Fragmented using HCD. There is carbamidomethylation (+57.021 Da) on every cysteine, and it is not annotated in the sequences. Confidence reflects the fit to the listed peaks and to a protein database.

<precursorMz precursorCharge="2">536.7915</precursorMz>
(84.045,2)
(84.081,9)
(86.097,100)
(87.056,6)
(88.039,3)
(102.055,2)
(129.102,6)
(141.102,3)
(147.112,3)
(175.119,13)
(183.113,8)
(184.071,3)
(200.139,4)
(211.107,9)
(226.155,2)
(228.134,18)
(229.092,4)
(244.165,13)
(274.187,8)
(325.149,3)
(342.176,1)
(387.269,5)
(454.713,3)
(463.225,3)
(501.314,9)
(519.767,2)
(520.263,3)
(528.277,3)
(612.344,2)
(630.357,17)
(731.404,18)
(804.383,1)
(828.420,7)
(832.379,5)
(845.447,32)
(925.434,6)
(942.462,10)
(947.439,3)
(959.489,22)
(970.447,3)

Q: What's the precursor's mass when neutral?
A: Subtract 1.00728 from the m/z and multiply the result by 2: 1071.568 Da.

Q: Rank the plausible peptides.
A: INNTENLVR (99%)

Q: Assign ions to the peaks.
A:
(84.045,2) imm(E-H2O)
(84.081,9) none
(86.097,100) imm(L/I)
(87.056,6) imm(N)
(88.039,3) none
(102.055,2) imm(E)
(129.102,6) none
(141.102,3) none
(147.112,3) none
(175.119,13) y1
(183.113,8) none
(184.071,3) none
(200.139,4) a2
(211.107,9) b2-NH3
(226.155,2) none
(228.134,18) b2
(229.092,4) internal NN
(244.165,13) none
(274.187,8) y2
(325.149,3) b3-NH3
(342.176,1) b3
(387.269,5) y3
(454.713,3) none
(463.225,3) none
(501.314,9) y4
(519.767,2) none
(520.263,3) none
(528.277,3) prec-NH3 2+
(612.344,2) y5-H2O
(630.357,17) y5
(731.404,18) y6
(804.383,1) none
(828.420,7) y7-NH3
(832.379,5) none
(845.447,32) y7
(925.434,6) none
(942.462,10) y8-NH3
(947.439,3) none
(959.489,22) y8
(970.447,3) none

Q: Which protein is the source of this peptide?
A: Phosphoserine aminotransferase (PSAT1, Q9Y617), residues 53 to 61.